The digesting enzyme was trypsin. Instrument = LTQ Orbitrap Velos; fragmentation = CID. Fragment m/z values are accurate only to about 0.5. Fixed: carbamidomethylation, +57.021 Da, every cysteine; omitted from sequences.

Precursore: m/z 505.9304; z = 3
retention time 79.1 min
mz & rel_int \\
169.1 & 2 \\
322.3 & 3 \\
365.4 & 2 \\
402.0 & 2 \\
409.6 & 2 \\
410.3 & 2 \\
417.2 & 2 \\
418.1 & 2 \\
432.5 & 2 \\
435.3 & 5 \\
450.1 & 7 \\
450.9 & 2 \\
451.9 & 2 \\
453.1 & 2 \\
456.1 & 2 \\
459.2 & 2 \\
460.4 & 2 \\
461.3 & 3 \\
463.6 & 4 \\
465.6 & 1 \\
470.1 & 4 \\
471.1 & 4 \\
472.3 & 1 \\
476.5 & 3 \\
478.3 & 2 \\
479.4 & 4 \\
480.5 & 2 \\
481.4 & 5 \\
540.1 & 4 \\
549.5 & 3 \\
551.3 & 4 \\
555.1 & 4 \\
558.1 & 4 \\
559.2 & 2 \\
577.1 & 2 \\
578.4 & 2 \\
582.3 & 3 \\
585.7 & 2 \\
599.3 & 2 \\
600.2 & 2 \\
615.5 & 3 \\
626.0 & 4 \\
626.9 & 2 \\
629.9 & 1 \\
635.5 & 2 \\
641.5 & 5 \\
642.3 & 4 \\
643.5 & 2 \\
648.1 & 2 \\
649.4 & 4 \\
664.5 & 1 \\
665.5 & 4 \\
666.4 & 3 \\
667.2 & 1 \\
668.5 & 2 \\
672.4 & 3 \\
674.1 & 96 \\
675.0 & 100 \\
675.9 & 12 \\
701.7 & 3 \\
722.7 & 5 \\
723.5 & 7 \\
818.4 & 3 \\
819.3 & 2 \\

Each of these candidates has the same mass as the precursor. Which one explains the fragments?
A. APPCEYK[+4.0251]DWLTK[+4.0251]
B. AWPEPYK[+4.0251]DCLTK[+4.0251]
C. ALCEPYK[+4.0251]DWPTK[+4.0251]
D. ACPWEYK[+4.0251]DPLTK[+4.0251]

(A)
b and y ions matched to peaks: 9 for A, 3 for B, 2 for C and 4 for D.

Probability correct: 98%
Annotation: 169.1 b2; 481.4 y7 2+; 551.3 y4; 555.1 b5; 626.0 y9 2+; 674.1 y10 2+